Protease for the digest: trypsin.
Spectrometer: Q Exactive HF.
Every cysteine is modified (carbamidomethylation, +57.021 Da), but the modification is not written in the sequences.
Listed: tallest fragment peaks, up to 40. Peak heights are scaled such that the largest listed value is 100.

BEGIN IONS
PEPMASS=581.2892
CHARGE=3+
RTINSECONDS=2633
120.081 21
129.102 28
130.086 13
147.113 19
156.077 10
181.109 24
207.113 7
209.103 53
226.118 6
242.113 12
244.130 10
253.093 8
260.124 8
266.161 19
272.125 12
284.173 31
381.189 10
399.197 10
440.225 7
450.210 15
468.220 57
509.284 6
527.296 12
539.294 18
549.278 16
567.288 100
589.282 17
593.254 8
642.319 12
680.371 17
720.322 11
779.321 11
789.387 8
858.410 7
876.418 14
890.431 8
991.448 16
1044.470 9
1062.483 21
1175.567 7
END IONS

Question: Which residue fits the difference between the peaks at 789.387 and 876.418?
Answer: That is a gap of 87.031, so it matches serine (S) (residue mass 87.032).

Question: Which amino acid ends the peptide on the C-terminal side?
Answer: Residue: lysine (K).

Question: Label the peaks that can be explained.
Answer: [(120.081, "immonium F"), (129.102, "y1-H2O"), (130.086, "y1-NH3"), (147.113, "y1"), (181.109, "a2"), (209.103, "b2"), (242.113, "internal AST-H2O"), (244.130, "internal DK"), (253.093, "internal DH"), (260.124, "internal AST"), (266.161, "y2-H2O"), (284.173, "y2"), (381.189, "y3-H2O"), (399.197, "y3"), (440.225, "a5"), (450.210, "b5-H2O"), (468.220, "b5"), (509.284, "y4-H2O"), (527.296, "y4"), (539.294, "a6"), (549.278, "b6-H2O"), (567.288, "b6"), (642.319, "y5"), (680.371, "b7"), (789.387, "y6"), (858.410, "y7-H2O"), (876.418, "y7"), (991.448, "y8"), (1044.470, "y9-H2O"), (1062.483, "y9"), (1175.567, "y10")]

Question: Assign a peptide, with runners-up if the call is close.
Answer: HASTAVIADSFDKDHK
P(correct): 0.99
Lower-ranked matches: none